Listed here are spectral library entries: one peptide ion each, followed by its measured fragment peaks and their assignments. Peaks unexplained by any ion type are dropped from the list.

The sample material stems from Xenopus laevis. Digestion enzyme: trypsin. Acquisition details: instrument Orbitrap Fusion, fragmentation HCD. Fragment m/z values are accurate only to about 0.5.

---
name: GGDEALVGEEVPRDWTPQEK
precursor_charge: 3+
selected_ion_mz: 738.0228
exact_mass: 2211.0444
peak_mz: [129.2,147.1,230.1,258.1,276.2,412.1,430.1,501.3,502.3,543.3,578.9,628.5,693.1,786.1,788.3,835.6,892.2,927.3,1156.5]
h: [37,25,27,15,16,11,20,43,12,13,19,9,10,100,28,83,42,11,14]
ion: ["y1-H2O","y1","b3","y2-H2O","y2","b5-H2O","b5","y4","y4 isotope","b6","y9++","y10++","y11++","y13++","y6","y14++","y15++","y16++","y9"]
Posterior probability: 99%

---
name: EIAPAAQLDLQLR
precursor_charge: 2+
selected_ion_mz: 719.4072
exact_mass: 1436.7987
peak_mz: [175.2,215.1,225.2,243.1,288.1,314.1,393.1,416.2,464.3,529.3,530.3,562.9,598.5,644.4,645.4,681.4,757.4,758.3,885.4,956.5,957.5,1027.5,1028.6,1124.7,1125.6,1195.6,1196.7]
h: [17,65,15,36,16,7,7,13,10,31,9,100,32,34,12,10,54,10,33,61,31,45,22,94,54,24,20]
ion: ["y1","a2","b2-H2O","b2","y2","b3","b4-H2O","y3","b5-H2O","y4","y4 isotope","y10++","y11++","y5","y5 isotope","b7","y6","y6 isotope","y7","y8","y8 isotope","y9","y9 isotope","y10","y10 isotope","y11","y11 isotope"]
Posterior probability: 99%